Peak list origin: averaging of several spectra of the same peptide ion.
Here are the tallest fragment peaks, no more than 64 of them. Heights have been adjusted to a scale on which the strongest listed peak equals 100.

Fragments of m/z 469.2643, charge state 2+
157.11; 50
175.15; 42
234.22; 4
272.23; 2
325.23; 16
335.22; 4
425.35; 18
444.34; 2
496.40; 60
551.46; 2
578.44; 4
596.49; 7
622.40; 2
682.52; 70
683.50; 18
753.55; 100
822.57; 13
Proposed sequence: PSASVALHR - very strong
Mods: none; Chemical formula: C40H68N14O12; Calculated mass: 936.5141 Da; Backbone bonds with an ion: 5 of 8
Marked peaks: {"157.11": "a2", "175.15": "y1", "325.23": "b4-H2O", "425.35": "y3", "496.40": "y4", "578.44": "y5-NH3", "682.52": "y6", "683.50": "y6 13C", "753.55": "y7", "822.57": "y8-H2O"}

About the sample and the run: The sample under study is from Zea mays. Fragmented using HCD. Fragments were measured at unit resolution, so match them within 0.5 m/z.